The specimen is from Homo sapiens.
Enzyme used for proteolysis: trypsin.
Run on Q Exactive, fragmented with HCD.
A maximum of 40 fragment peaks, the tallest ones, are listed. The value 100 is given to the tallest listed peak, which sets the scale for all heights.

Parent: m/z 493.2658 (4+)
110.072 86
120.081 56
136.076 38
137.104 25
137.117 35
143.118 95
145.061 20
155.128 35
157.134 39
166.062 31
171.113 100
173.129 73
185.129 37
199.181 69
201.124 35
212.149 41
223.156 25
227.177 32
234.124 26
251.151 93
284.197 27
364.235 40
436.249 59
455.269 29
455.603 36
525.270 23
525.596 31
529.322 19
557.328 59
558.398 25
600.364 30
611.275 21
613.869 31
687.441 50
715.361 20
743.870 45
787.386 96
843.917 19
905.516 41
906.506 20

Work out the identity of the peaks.
155.128  y1 +K[Label:13C(6)15N(2)]
212.149  y2 +G
529.322  y5 +GFI
600.364  y6 +A
905.516  y9 +PAH
715.361  y15(2+)
743.870  y16(2+) +G
787.386  y17(2+) +S
171.113  b2 +VA
284.197  b3 +L
137.117  y1-H2O
143.118  a2
145.061  int SG
157.134  int AL-CO
173.129  int LS-CO
185.129  int AL
199.181  int LL-CO
201.124  int LS
227.177  int LL
110.072  imm. H
120.081  imm. F

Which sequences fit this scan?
{"VALLSGGGSGHEPAHAGFIGK[Label:13C(6)15N(2)]": "99%"}

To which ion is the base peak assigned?
The peak at m/z 171.113 is b2: the first 2 residues (VA), charge 1+.

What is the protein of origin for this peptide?
Triokinase/FMN cyclase (TKFC, Q3LXA3), residues 49 to 69.

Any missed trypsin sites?
Missed cleavages: none.